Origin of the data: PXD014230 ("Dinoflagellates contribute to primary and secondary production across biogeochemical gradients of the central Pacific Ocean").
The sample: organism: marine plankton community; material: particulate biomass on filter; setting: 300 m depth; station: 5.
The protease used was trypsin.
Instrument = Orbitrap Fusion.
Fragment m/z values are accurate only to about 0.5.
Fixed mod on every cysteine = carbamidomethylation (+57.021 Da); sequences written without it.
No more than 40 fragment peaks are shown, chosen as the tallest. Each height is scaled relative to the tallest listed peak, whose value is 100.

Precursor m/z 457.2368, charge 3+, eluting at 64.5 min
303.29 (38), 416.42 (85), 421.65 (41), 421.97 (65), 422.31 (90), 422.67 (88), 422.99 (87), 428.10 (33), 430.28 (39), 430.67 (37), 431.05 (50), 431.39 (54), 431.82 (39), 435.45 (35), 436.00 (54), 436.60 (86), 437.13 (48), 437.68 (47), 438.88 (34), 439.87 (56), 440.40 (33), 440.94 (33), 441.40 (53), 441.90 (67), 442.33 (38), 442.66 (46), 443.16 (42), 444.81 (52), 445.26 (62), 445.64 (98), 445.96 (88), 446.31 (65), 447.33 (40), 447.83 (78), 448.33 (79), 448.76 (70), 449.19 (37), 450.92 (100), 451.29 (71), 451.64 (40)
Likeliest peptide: YPHQVSGGQLQR
Reliability: very likely
Mods: none | Formula: C59H92N20O18 | Error: -0.9 ppm | Explained intensity: 2% | Backbone bonds with an ion: 1 of 11
Ions assigned:
303.29 y2